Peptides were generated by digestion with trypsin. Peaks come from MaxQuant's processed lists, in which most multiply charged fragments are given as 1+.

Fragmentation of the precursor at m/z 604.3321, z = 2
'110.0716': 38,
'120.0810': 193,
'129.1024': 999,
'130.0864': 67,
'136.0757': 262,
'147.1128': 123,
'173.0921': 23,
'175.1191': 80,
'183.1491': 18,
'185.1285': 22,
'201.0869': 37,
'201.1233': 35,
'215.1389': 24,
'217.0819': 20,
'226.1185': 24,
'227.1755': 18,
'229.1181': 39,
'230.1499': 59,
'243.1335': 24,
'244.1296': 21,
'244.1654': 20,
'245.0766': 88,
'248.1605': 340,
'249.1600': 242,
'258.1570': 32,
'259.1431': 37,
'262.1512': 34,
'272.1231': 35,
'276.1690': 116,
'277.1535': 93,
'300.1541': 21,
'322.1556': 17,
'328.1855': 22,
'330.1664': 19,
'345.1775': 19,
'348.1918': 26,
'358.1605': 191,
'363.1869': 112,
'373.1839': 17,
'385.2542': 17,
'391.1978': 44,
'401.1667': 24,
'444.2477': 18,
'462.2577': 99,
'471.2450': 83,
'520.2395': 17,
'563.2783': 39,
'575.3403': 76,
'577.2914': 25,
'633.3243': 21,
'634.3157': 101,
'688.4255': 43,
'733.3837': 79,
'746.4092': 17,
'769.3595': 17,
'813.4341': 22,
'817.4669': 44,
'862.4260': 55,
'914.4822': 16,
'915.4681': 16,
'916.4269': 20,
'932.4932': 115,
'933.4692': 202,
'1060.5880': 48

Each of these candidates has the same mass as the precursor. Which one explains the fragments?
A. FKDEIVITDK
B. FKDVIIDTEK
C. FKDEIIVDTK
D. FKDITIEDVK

C = FKDEIIVDTK. Matches among the b and y ions: 11 for A, 6 for B, 14 for C and 6 for D.

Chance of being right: 99%
Explained peaks:
120.08	imm(F)
129.10	y1-H2O
130.09	y1-NH3
147.11	y1
230.15	y2-H2O
248.16	y2
258.16	b2-H2O
259.14	b2-NH3
276.17	b2
328.19	IVD internal
345.18	y3-H2O
358.16	DEI internal
363.19	y3
373.18	b3-H2O
391.20	b3
444.25	y4-H2O
462.26	y4
471.25	DEII internal
520.24	b4
575.34	y5
633.32	b5
688.43	y6
746.41	b6
817.47	y7
914.48	y8-H2O
915.47	y8-NH3
932.49	y8
1060.59	y9